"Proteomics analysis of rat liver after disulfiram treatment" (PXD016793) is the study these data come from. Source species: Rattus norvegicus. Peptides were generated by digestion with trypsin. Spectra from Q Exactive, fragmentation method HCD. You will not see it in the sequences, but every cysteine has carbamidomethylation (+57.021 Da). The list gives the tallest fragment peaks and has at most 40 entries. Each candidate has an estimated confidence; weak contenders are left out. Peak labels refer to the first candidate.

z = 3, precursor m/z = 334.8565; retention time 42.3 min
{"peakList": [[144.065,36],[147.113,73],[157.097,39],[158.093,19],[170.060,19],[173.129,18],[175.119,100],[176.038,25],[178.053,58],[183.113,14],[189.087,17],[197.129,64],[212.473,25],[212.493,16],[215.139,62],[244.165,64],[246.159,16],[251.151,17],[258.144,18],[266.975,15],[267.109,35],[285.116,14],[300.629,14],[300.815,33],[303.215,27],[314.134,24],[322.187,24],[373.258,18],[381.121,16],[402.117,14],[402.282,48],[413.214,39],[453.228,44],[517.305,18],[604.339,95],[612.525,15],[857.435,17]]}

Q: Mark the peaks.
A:
* 175.119 = y1 +R
* 303.215 = y2 +K
* 402.282 = y3 +V
* 517.305 = y4 +D
* 604.339 = y5 +S
* 157.097 = b2 +GV
* 158.093 = y1-17
* 258.144 = a3

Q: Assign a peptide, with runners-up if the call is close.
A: GVELSDVKR
Conf.: 0.99
Other contenders: none close

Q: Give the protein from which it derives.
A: Complement component C9 (C9, Q62930), residues 373 to 381.

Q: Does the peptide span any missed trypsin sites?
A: After K8; 1 in total.

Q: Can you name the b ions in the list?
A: b2.

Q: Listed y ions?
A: y1, y2, y3, y4 and y5.